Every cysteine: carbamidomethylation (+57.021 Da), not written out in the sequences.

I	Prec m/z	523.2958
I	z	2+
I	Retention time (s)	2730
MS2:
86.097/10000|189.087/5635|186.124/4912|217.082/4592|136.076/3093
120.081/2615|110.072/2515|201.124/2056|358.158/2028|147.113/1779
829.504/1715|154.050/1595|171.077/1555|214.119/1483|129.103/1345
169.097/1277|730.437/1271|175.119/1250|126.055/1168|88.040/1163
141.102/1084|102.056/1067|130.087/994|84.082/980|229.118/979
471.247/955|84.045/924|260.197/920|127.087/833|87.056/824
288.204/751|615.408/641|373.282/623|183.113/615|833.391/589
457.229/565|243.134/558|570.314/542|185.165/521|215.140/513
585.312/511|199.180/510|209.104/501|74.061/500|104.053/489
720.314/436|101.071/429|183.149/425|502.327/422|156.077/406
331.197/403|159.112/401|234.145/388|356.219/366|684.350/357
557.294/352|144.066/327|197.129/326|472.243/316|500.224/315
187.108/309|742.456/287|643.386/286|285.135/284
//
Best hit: SEVDLELIK
Match confidence: 0.99
PTMs: none
Elemental formula: C46H80N10O17
Mass error: +6.5 ppm
Share of listed intensity explained: 46%
Cleavages seen: 7 of 8
Order taken from the database: S1-E2
Explained peaks:
  147.113 y(1)
  260.197 y(2)
  373.282 y(3)
  502.327 y(4)
  615.408 y(5)
  730.437 y(6)
  829.504 y(7)
  217.082 b(2)
  129.103 y(1)-H2O
  130.087 y(1)-NH3
  189.087 a(2)
  356.219 internal-LEL
  457.229 internal-EVDL
  471.247 internal-DLEL
  84.045 Imm-E-H2O
  84.082 Imm-K-NH3
  86.097 Imm-L/I
  88.040 Imm-D
  102.056 Imm-E

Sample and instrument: The digestion used trypsin. Frag. method: HCD.